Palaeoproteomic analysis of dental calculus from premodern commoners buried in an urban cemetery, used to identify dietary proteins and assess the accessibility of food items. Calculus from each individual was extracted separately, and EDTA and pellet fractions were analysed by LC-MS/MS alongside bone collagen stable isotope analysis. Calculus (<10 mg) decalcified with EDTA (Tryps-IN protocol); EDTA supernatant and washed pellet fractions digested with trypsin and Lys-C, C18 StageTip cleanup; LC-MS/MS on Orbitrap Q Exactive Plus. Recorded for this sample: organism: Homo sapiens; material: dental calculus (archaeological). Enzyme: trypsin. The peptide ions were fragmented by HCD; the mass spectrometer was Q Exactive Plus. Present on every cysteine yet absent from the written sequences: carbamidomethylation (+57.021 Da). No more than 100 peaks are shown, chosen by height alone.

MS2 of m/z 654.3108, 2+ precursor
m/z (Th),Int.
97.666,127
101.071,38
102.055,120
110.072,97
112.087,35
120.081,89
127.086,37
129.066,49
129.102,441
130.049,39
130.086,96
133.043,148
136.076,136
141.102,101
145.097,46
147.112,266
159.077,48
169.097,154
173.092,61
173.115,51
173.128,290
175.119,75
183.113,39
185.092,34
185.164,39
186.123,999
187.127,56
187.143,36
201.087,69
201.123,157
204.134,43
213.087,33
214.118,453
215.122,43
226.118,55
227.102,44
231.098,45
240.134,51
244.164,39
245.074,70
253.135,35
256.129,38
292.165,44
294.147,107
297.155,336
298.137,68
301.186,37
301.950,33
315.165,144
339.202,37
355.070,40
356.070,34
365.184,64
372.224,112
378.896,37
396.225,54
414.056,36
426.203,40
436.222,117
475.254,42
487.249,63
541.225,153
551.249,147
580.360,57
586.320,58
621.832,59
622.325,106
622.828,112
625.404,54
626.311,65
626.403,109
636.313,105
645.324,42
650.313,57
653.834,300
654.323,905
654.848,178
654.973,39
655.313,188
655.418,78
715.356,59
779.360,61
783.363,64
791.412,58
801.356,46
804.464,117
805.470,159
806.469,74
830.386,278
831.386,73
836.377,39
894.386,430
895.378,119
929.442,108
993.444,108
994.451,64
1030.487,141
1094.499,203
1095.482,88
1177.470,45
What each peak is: 186.123 [a(2)], 214.118 [b(2)], 129.102 [y(1)-H2O], 894.386 [y(8)], 297.155 [b(3)-H2O], 830.386 [y(8)-CH4SO], 147.112 [y(1)], 1094.499 [y(10)], 551.249 [y(5)], 315.165 [b(3)], 102.055 [immonium E], 436.222 [y(4)], 372.224 [y(4)-CH4SO], 993.444 [y(9)], 294.147 [y(2)], 130.086 [y(1)-NH3], 831.386 [y(8)-CH4SO isotope], 298.137 [b(3)-NH3], 994.451 [y(9) isotope], 365.184 [y(3)], 487.249 [y(5)-CH4SO], 779.360 [y(7)], 715.356 [y(7)-CH4SO], 586.320 [y(6)-CH4SO], 650.313 [y(6)], 187.127 [a(2) isotope], 396.225 [b(4)-H2O], 215.122 [b(2) isotope], 301.186 [y(3)-CH4SO]
Peptide call: NVTVDEVN(+0.98)AAM(+15.99)K [0.99]
Modified residues: deamidation on N8 and oxidation on M11 | Calculated mass: 1306.6075 Da | Mass error: -0.3 ppm | Bond coverage: 10 of 11 | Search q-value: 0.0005 | Neutral mass: 1306.607 Da